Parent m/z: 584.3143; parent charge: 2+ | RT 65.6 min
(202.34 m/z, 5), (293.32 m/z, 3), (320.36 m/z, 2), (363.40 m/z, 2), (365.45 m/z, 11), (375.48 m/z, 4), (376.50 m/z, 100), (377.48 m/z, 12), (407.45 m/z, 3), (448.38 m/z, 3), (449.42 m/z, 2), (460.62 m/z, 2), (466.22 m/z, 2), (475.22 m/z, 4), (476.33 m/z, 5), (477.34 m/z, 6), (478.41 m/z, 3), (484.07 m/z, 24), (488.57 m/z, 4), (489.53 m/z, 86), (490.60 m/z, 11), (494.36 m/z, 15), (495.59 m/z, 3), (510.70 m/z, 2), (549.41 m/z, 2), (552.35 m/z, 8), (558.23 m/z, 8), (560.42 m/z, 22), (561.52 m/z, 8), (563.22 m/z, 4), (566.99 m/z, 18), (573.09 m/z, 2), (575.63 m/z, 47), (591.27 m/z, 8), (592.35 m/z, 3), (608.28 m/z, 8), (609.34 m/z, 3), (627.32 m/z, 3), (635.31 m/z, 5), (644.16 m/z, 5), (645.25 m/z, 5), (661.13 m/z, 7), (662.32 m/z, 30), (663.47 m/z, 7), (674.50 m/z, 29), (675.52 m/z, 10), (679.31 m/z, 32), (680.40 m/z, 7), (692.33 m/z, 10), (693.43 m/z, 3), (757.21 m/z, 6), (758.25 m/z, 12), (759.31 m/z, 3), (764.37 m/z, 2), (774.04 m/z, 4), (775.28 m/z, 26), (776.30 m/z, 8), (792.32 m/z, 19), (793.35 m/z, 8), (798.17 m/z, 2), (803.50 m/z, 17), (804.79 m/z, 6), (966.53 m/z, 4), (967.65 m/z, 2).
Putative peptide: SNYENALK[TMT6plex] [99%]
Formula: C48[13C]4H83N12[15N]O17 | Mass error: +0.5 ppm | Intensity explained: 78% | Backbone bonds with an ion: 6 of 7 | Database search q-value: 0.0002 | Species: Mus musculus | Neutral mass: 1166.614 Da | Order not shown by the fragments: S1-N2
Ions assigned:
376.50	y1
489.53	y2
575.63	prec-H2O^2
679.31	b6
662.32	b6-NH3
674.50	y4
775.28	b7-NH3
484.07	y6^2
560.42	y3
792.32	b7
803.50	y5
494.36	b4
377.48	y1+i
490.60	y2+i
365.45	b3
675.52	y4+i
776.30	b7-NH3+i
793.35	b7+i
561.52	y3+i
608.28	b5
591.27	b5-NH3
680.40	b6+i
663.47	b6-NH3+i
477.34	b4-NH3
476.33	b4-H2O
966.53	y6
592.35	b5-NH3+i
609.34	b5+i
466.22	a4
967.65	y6+i

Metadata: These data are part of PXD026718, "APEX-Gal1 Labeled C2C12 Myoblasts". In terms of species, the sample is from Mus musculus. Experimental condition: strain: C2C12; material: myoblast cells; treatment: APEX-galectin-1 proximity labeling; extract: streptavidin enrichment of biotinylated proteins. The peptides come from proteins digested with trypsin. Mass spectrometer: Orbitrap Fusion. Fragmentation method: CID. Low-resolution MS/MS; allow 0.5 m/z on fragment masses.